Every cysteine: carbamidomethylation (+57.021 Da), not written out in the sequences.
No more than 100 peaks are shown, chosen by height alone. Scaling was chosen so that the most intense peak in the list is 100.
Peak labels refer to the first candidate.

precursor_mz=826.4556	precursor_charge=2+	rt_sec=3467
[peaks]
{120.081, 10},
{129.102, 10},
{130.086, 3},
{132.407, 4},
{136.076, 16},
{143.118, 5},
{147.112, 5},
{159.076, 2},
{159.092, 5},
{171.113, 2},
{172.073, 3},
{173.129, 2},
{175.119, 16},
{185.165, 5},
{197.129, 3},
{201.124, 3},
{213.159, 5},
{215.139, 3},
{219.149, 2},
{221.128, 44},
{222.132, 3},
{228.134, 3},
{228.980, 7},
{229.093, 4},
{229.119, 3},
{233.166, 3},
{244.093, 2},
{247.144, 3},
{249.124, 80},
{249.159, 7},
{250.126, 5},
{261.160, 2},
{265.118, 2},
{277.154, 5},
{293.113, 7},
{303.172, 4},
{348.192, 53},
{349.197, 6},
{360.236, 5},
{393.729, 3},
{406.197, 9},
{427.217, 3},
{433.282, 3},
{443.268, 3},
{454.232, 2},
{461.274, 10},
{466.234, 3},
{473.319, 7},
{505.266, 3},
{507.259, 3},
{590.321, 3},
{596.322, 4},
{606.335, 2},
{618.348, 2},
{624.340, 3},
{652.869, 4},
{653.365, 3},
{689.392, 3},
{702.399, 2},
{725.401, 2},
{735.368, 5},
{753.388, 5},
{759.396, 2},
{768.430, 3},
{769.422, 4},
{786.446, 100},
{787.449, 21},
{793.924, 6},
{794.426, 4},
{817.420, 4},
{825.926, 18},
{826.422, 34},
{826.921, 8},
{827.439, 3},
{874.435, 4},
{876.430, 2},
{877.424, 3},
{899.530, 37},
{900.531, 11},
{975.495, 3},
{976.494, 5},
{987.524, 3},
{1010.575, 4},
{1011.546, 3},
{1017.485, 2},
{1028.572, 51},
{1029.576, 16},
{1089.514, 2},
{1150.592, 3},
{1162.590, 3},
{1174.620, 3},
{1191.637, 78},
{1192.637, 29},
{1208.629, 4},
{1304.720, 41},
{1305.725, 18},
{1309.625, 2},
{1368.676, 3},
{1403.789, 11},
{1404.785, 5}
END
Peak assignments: none
Possible sequences: none found
Neutral mass: 1650.897 Da

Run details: Sample details: organism: Metallosphaera javensis and Candidatus Micrarchaeota ARM-1; material: whole cells; treatment: co-culture with symbiont ARM-1. Protein digestion was performed with trypsin. Spectra from Orbitrap Exploris 480, fragmentation method HCD.